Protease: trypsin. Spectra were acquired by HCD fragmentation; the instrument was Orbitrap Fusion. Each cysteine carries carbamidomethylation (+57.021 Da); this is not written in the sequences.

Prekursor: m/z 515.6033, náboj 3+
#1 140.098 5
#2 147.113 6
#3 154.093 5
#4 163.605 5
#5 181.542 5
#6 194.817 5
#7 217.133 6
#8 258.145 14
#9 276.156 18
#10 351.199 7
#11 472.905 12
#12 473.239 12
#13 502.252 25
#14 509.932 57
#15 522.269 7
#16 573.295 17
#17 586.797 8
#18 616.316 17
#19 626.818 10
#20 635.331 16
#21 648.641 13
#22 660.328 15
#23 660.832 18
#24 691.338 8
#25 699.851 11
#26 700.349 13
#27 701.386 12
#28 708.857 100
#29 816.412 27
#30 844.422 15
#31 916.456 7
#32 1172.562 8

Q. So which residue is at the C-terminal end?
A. K, lysine.

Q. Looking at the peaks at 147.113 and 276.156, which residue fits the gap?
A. For a gap of 129.043, the match is glutamate (E), with residue mass 129.043.

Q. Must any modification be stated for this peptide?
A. No, none.

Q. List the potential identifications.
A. KPFDQIDKAPEEK (prob. 0.99)

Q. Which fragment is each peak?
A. {"y1+": 147.113, "y2-H2O+": 258.145, "y2+": 276.156, "y6++": 351.199, "y12+++": 472.905, "y12+++ isotope": 473.239, "y4+": 502.252, "precursor-NH3+++": 509.932, "y5+": 573.295, "y10++": 586.797, "b5+": 616.316, "b11-NH3++": 626.818, "b11++": 635.331, "y11++": 660.328, "y11++ isotope": 660.832, "b12-NH3++": 691.338, "b12++": 699.851, "y12-NH3++": 700.349, "y6+": 701.386, "y12++": 708.857, "y7+": 816.412, "b7+": 844.422}